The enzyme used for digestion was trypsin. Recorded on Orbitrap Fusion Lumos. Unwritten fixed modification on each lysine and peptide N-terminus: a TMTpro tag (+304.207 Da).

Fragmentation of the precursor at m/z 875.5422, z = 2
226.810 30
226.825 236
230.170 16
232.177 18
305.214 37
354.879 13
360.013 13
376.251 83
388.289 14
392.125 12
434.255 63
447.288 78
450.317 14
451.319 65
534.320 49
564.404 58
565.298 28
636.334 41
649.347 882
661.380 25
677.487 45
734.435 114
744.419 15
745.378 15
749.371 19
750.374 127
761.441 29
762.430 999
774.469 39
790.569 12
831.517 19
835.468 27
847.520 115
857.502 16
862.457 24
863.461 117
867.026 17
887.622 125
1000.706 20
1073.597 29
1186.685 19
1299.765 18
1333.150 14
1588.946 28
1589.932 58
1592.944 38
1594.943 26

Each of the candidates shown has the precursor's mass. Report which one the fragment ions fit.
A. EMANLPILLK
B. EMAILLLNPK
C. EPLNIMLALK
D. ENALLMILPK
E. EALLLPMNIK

A, peptide EMANLPILLK. Matched fragment ions of the b and y series: 14 for A, 5 for B, 5 for C, 3 for D and 5 for E.

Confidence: 99%
Peak annotations: whole tag = 305.214, b1 = 434.255, y1 = 451.319, y2 = 564.404, b2 = 565.298, b3 = 636.334, y3 = 677.487, b4 = 750.374, y4 = 790.569, a5 = 835.468, b5 = 863.461, p-NH3^2 = 867.026, y5 = 887.622, y6 = 1000.706, b7 = 1073.597, b8 = 1186.685, b9 = 1299.765